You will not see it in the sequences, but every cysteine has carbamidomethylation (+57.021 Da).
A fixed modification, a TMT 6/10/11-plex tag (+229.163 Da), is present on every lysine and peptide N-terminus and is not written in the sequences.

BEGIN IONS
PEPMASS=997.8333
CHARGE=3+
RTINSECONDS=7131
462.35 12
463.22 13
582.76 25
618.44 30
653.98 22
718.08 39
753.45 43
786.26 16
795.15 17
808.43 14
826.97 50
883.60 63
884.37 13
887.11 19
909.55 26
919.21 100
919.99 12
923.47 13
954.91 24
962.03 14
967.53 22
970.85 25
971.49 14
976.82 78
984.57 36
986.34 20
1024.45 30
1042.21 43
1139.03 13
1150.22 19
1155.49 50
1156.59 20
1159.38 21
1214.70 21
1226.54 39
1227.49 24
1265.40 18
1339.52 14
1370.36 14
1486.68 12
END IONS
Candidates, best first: {"DQLEAHIQAAQAM[Oxidation]LAMDTDETSK": "near certain"}
Modifications: oxidation on M13 | Formula: C119[13C]8H209N31[15N]2O45S2 | Monoisotopic mass: 2990.4731 Da | Precursor mass error: +1.7 ppm | Matched intensity: 73% | Backbone bonds with an ion: 17 of 22 | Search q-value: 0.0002 | Measured neutral mass: 2990.478 Da
Fragment ions: 462.35 (b6^2) | 463.22 (y2) | 582.76 (b8^2) | 618.44 (b9^2) | 653.98 (b10^2) | 718.08 (b11^2) | 753.45 (b12^2) | 786.26 (b5) | 808.43 (y5) | 826.97 (b13^2) | 883.60 (b14^2) | 909.55 (y6) | 919.21 (b15^2) | 923.47 (b6) | 984.57 (b16^2) | 1024.45 (y7) | 1042.21 (b17^2) | 1139.03 (y19^2) | 1150.22 (b19^2) | 1155.49 (y8) | 1156.59 (y8 M+1) | 1214.70 (b20^2) | 1226.54 (y9) | 1227.49 (y9 M+1) | 1265.40 (b21^2) | 1339.52 (y10) | 1486.68 (y11)

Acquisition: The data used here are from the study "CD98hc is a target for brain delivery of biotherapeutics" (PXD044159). Sampled organism(s): Homo sapiens. Proteins were subjected to digestion with trypsin. Spectra were acquired by CID fragmentation; the instrument was Orbitrap Fusion. Expect fragment mass errors of up to 0.5 m/z.